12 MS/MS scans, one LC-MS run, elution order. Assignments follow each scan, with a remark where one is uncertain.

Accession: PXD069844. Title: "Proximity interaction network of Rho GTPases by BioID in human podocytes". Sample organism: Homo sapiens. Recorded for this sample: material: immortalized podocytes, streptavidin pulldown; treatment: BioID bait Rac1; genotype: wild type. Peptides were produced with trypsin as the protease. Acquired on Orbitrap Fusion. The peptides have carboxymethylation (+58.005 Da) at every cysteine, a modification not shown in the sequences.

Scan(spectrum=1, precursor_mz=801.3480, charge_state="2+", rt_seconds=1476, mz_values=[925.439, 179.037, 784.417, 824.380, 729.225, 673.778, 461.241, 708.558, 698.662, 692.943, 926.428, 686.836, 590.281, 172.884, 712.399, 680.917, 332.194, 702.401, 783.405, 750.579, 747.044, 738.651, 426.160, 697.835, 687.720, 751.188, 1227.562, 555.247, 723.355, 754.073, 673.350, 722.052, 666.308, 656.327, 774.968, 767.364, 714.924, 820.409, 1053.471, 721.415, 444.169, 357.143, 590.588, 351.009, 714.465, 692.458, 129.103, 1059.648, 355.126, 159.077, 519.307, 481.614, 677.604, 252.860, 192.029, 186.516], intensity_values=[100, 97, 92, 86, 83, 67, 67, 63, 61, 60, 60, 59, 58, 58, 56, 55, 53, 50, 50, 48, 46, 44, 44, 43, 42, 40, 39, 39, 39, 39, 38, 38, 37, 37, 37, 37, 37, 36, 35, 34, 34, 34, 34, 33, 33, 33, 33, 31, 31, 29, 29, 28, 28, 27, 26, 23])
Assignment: TGSESSQTGTS[Formyl]TTSSR
ID confidence: long shot, 10%
Runners-up: TGSESSQTGTSTTS[Formyl]SR [long shot, 10%]; TGSESSQTGTSTTSS[Formyl]R [long shot, 10%]
Peaks accounted for (top candidate):
* 159.08 = b2
* 357.14 = b4-H2O
* 444.17 = b5-H2O
* 666.31 = y6
* 767.36 = y7
* 824.38 = y8
* 925.44 = y9
* 1053.47 = y10
* 1227.56 = y12

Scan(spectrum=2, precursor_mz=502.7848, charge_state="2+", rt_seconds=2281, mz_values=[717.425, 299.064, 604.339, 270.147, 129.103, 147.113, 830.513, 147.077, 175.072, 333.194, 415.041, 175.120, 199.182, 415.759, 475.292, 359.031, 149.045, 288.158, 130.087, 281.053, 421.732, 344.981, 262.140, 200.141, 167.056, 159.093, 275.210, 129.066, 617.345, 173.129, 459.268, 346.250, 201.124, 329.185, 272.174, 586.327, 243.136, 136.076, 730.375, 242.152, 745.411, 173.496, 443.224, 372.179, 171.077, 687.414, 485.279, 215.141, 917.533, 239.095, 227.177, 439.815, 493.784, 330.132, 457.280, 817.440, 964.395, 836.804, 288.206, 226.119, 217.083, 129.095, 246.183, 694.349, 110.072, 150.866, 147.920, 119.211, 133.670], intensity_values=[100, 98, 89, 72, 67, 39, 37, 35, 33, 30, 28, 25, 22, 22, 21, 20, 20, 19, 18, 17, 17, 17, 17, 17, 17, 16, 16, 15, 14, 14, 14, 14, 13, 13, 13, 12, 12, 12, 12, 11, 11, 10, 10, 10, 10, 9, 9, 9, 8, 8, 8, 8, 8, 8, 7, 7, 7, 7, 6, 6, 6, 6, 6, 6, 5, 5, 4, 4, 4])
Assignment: SSLIEEAKK
ID confidence: near certain, 99%
Runners-up: -
Peaks accounted for:
* 129.10 = y1-H2O
* 130.09 = y1-NH3
* 147.08 = a2
* 147.11 = y1
* 173.13 = SL-CO internal
* 175.07 = b2
* 199.18 = LI-CO internal
* 200.14 = AK internal
* 201.12 = SL internal
* 215.14 = IE-CO internal
* 227.18 = LI internal
* 243.14 = IE internal
* 270.15 = b3-H2O
* 275.21 = y2
* 288.16 = b3
* 329.19 = EAK internal
* 330.13 = EEA internal
* 346.25 = y3
* 372.18 = IEE internal
* 415.76 = y7^2+
* 457.28 = y4-H2O
* 459.27 = y8^2+
* 475.29 = y4
* 493.78 = parent-H2O^2+
* 586.33 = y5-H2O
* 604.34 = y5
* 717.43 = y6
* 730.38 = b7
* 830.51 = y7
* 917.53 = y8

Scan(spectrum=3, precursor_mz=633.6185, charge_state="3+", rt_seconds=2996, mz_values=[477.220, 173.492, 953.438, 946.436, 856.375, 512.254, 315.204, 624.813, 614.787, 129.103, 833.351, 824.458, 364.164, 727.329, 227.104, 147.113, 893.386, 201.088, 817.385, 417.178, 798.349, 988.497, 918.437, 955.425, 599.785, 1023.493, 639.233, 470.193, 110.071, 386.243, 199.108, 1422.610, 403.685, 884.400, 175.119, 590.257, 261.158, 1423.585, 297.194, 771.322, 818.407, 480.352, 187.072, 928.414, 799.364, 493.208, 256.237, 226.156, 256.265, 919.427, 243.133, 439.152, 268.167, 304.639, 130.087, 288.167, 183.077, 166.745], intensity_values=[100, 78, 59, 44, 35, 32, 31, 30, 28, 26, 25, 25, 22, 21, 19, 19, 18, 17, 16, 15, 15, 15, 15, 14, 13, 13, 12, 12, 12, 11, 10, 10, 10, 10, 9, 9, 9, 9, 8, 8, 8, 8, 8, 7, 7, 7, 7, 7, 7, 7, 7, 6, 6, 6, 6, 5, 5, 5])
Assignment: LPEHPEGGEPEDD[Dehydrated]EAPAK
ID confidence: toss-up, 40%
Runners-up: LPEHPEGGEPED[Dehydrated]DEAPAK [toss-up, 40%]; LPEHPEGGEPEDDE[Dehydrated]APAK [long shot, 10%]
Peaks accounted for (top candidate):
* 110.07 = imm. H
* 129.10 = y1-H2O
* 130.09 = y1-NH3
* 147.11 = y1
* 183.08 = EA-H2O internal
* 187.07 = EG internal
* 199.11 = PE-CO internal
* 201.09 = EA internal
* 227.10 = PE internal
* 297.19 = y3-H2O
* 315.20 = y3
* 364.16 = y7^2+
* 386.24 = y4
* 439.15 = PEDD[Dehydrated] internal
* 470.19 = PEGGE internal
* 477.22 = y9^2+
* 493.21 = EHPE internal
* 590.26 = y12-NH3^2+
* 639.23 = PEDD[Dehydrated]EA internal
* 727.33 = y7
* 771.32 = y15-H2O^2+
* 799.36 = b8-H2O
* 817.39 = b8
* 856.38 = y8
* 893.39 = y17^2+
* 918.44 = a9
* 928.41 = b9-H2O
* 946.44 = b9
* 953.44 = y9
* 1422.61 = y14

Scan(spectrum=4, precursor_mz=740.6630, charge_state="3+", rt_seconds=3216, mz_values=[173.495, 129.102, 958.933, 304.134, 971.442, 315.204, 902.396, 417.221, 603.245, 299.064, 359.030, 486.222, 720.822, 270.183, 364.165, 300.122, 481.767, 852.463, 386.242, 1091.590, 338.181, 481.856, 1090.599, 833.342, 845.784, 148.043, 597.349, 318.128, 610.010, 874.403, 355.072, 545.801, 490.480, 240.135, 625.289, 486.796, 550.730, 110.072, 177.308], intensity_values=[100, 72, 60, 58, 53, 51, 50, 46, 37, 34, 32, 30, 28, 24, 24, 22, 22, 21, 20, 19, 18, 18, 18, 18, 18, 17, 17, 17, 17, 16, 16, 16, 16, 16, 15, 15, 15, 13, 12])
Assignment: [Formyl]-M[Oxidation]KLPEHPEGGEPEDDEAPAK
ID confidence: toss-up, 40%
Runners-up: -
Peaks accounted for:
* 110.07 = imm. H
* 129.10 = y1-H2O
* 148.04 = a1
* 240.14 = b2-CH4SO
* 304.13 = b2
* 315.20 = y3
* 364.17 = y7-H2O^2+
* 386.24 = y4
* 417.22 = b3
* 486.22 = y9^2+
* 625.29 = b11^2+
* 720.82 = y14^2+
* 902.40 = y17^2+
* 958.93 = y18^2+
* 971.44 = y9

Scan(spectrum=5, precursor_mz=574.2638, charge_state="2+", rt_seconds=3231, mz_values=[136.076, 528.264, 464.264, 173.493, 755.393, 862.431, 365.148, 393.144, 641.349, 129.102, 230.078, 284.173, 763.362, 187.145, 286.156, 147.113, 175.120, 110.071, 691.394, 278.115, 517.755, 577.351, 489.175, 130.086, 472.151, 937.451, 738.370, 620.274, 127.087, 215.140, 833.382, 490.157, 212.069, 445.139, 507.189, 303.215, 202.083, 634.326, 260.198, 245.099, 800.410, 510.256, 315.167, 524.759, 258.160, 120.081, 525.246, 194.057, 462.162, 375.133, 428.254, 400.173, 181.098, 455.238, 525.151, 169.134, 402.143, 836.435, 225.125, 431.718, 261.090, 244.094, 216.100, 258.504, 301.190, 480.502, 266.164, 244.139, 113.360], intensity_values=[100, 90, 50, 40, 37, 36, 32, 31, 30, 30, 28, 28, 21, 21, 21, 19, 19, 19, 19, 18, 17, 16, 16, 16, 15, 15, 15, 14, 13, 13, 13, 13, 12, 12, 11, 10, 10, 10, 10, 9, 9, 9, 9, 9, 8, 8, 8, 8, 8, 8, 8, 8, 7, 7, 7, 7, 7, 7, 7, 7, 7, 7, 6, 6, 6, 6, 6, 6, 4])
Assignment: [Formyl]-SNYNLPM[Oxidation]HK
ID confidence: very likely, 85%
Runners-up: -
Peaks accounted for:
* 110.07 = imm. H
* 129.10 = y1-H2O
* 130.09 = y1-NH3
* 136.08 = imm. Y
* 147.11 = y1
* 202.08 = a2
* 212.07 = b2-H2O
* 230.08 = b2
* 245.10 = PM[Oxidation] internal
* 266.16 = y2-H2O
* 278.12 = NY internal
* 284.17 = y2
* 365.15 = a3
* 375.13 = b3-H2O
* 393.14 = b3
* 464.26 = y4-CH4SO
* 489.18 = b4-H2O
* 490.16 = b4-NH3
* 507.19 = b4
* 510.26 = y4-H2O
* 528.26 = y4
* 577.35 = y5-CH4SO
* 620.27 = b5
* 641.35 = y5
* 691.39 = y6-CH4SO
* 738.37 = y6-NH3
* 755.39 = y6

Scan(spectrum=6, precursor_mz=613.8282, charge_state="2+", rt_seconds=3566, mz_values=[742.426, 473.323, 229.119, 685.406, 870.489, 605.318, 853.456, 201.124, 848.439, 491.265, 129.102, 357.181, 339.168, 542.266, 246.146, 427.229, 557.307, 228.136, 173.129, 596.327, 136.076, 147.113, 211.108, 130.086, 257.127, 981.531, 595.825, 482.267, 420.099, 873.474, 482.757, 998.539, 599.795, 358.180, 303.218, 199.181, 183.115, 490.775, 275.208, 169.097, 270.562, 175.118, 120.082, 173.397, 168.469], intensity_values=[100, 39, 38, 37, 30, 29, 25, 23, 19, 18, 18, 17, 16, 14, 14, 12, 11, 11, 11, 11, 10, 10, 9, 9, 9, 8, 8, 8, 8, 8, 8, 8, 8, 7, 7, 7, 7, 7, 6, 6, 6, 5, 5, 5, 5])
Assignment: [Formyl]-SLQQGPDGLRK
ID confidence: likely, 70%
Runners-up: S[Formyl]LQQGPDGLRK [long shot, 15%]
Peaks accounted for (top candidate):
* 129.10 = y1-H2O
* 130.09 = y1-NH3
* 147.11 = y1
* 201.12 = a2
* 211.11 = b2-H2O
* 229.12 = b2
* 257.13 = QQ internal
* 303.22 = y2
* 339.17 = b3-H2O
* 357.18 = b3
* 427.23 = y8-NH3^2+
* 473.32 = y4
* 490.78 = y9-H2O^2+
* 491.27 = y9-NH3^2+
* 542.27 = b5
* 605.32 = parent-NH3^2+
* 685.41 = y6
* 742.43 = y7
* 853.46 = y8-NH3
* 870.49 = y8
* 981.53 = y9-NH3
* 998.54 = y9

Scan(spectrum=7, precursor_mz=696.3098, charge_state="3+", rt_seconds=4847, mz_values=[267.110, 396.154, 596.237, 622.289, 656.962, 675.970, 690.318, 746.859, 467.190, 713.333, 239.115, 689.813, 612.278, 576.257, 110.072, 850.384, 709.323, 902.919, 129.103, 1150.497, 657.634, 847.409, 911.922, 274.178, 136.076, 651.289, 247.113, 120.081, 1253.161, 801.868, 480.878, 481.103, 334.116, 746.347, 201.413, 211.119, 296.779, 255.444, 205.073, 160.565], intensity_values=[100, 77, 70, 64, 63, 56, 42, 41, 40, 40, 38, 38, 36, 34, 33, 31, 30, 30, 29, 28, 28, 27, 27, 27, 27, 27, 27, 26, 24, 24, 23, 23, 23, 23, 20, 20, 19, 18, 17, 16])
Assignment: [Formyl]-THEAEIVEGENHTYCIR
ID confidence: very likely, 85%
Runners-up: -
Peaks accounted for:
* 110.07 = imm. H
* 136.08 = imm. Y
* 239.12 = a2
* 267.11 = b2
* 396.15 = b3
* 467.19 = b4
* 596.24 = b5
* 612.28 = y4
* 689.81 = y11^2+
* 690.32 = parent-H2O^3+
* 709.32 = b6
* 713.33 = y5
* 746.35 = y12^2+
* 801.87 = y13-H2O^2+
* 850.38 = y6
* 1150.50 = y9

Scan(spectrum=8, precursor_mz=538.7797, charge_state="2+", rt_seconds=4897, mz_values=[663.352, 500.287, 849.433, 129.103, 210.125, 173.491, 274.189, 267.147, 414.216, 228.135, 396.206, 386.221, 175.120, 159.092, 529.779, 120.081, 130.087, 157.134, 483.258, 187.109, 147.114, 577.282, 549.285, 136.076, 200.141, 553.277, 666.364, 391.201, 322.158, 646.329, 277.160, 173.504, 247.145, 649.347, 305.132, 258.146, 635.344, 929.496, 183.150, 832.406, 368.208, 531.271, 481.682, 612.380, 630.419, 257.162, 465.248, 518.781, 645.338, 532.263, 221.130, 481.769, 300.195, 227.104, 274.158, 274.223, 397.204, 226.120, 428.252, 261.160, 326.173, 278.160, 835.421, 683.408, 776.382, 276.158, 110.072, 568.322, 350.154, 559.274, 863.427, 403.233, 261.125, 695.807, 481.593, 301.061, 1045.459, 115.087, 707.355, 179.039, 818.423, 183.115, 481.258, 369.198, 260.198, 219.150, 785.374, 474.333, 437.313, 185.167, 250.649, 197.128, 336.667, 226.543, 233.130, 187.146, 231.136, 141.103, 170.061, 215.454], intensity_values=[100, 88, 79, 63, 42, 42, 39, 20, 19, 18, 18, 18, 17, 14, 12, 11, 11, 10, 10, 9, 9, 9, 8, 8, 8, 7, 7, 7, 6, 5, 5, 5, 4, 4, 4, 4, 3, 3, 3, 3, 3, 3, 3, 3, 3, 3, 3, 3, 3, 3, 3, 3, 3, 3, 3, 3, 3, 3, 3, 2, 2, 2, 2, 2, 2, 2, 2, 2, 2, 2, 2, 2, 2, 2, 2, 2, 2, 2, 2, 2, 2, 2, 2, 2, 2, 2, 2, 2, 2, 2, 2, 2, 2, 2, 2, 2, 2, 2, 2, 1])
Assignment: [Formyl]-AKWYPEVR
ID confidence: very likely, 85%
Runners-up: -
Peaks accounted for:
* 136.08 = imm. Y
* 159.09 = imm. W
* 175.12 = y1
* 200.14 = a2
* 210.13 = b2-H2O
* 227.10 = PE internal
* 228.14 = b2
* 233.13 = YP-CO internal
* 250.65 = y4^2+
* 257.16 = y2-NH3
* 261.13 = YP internal
* 274.19 = y2
* 322.16 = WY-CO internal
* 326.17 = PEV internal
* 350.15 = WY internal
* 386.22 = a3
* 396.21 = b3-H2O
* 403.23 = y3
* 414.22 = b3
* 483.26 = y4-NH3
* 500.29 = y4
* 529.78 = parent-H2O^2+
* 549.29 = a4
* 559.27 = b4-H2O
* 577.28 = b4
* 645.34 = y5-H2O
* 646.33 = y5-NH3
* 663.35 = y5
* 785.37 = b6-H2O
* 832.41 = y6-NH3
* 849.43 = y6

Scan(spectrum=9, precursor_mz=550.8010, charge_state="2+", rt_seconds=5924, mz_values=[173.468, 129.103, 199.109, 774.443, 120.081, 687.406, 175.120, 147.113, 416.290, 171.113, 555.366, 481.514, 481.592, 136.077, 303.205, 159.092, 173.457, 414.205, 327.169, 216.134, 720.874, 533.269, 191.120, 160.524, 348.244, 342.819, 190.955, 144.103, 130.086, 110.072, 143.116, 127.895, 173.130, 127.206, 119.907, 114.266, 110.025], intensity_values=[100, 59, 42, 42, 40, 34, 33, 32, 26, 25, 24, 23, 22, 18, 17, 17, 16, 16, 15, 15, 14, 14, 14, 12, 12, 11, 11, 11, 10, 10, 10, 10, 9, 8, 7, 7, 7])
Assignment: [Formyl]-GLQSGVDIGVK
ID confidence: very likely, 85%
Runners-up: -
Peaks accounted for:
* 129.10 = y1-H2O
* 130.09 = y1-NH3
* 147.11 = y1
* 171.11 = a2
* 199.11 = b2
* 303.21 = y3
* 327.17 = b3
* 414.21 = b4
* 416.29 = y4
* 687.41 = y7
* 774.44 = y8

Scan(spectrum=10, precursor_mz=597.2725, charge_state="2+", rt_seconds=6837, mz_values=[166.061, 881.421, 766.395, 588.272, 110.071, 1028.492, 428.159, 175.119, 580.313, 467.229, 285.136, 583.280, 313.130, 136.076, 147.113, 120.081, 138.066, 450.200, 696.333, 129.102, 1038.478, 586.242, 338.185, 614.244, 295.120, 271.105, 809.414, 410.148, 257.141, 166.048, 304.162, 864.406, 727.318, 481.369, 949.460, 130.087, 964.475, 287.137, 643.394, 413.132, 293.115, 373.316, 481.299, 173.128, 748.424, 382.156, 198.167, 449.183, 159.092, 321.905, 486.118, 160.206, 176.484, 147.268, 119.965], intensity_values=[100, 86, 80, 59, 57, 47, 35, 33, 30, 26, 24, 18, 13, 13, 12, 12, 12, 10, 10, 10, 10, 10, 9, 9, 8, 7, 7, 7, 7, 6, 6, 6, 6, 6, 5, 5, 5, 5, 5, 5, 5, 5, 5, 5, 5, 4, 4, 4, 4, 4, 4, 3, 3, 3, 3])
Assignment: [Formyl]-HFDWLYER
ID confidence: very likely, 90%
Runners-up: -
Peaks accounted for:
* 110.07 = imm. H
* 120.08 = imm. F
* 136.08 = imm. Y
* 138.07 = a1
* 159.09 = imm. W
* 166.06 = b1
* 175.12 = y1
* 285.14 = a2
* 287.14 = y2-NH3
* 293.12 = YE internal
* 295.12 = b2-H2O
* 304.16 = y2
* 313.13 = b2
* 410.15 = b3-H2O
* 428.16 = b3
* 449.18 = FDW internal
* 450.20 = y3-NH3
* 467.23 = y3
* 580.31 = y4
* 586.24 = a4
* 588.27 = parent-H2O^2+
* 614.24 = b4
* 727.32 = b5
* 766.40 = y5
* 864.41 = y6-NH3
* 881.42 = y6
* 1028.49 = y7

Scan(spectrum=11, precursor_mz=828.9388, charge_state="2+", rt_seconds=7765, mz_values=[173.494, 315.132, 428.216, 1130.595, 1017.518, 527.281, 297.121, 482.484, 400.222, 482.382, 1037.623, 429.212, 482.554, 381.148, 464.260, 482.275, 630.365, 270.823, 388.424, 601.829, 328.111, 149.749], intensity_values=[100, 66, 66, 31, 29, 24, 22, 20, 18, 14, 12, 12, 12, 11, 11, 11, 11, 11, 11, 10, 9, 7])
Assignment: [Formyl]-TANLVISNWNQQIK
ID confidence: toss-up, 40%
Runners-up: -
Peaks accounted for:
* 297.12 = b3-H2O
* 315.13 = b3
* 400.22 = a4
* 428.22 = b4
* 527.28 = b5
* 630.37 = y5
* 1017.52 = y8
* 1130.60 = y9

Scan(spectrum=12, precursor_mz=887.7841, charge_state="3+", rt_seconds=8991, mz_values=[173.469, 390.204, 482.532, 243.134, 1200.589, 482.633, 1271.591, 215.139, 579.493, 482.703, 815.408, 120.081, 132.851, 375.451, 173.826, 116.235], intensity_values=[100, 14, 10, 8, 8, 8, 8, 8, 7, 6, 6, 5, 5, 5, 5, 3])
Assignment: LEELLRQMCQAAKAIGNTELENK picked at isotope +1
ID confidence: toss-up, 60%
Runners-up: -
Peaks accounted for:
* 215.14 = a2
* 243.13 = b2
* 390.20 = y3
* 815.41 = y15-H2O^2+
* 1200.59 = b21^2+